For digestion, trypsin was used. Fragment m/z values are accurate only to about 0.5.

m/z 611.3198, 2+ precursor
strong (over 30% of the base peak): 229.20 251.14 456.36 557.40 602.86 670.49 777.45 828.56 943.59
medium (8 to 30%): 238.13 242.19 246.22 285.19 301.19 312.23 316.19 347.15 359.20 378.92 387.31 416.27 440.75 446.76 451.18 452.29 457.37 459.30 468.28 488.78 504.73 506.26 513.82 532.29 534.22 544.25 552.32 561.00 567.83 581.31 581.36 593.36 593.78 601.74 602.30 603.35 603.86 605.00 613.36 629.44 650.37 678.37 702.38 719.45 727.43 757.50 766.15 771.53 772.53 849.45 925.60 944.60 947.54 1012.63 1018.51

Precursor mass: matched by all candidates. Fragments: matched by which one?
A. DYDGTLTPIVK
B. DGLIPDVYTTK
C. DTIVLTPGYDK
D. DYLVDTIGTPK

Select A (DYDGTLTPIVK). Counting the matched b and y ions gives 11 for A, 1 for B, 1 for C and 1 for D.

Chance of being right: 99%
Annotated peaks: 229.20 = y2-NH3, 246.22 = y2, 251.14 = a2, 359.20 = y3, 451.18 = b4, 456.36 = y4, 457.37 = y4 iso1, 534.22 = b5-H2O, 552.32 = b5, 557.40 = y5, 602.30 = precursor-H2O++, 670.49 = y6, 771.53 = y7, 828.56 = y8, 925.60 = y9-H2O, 943.59 = y9, 944.60 = y9 iso1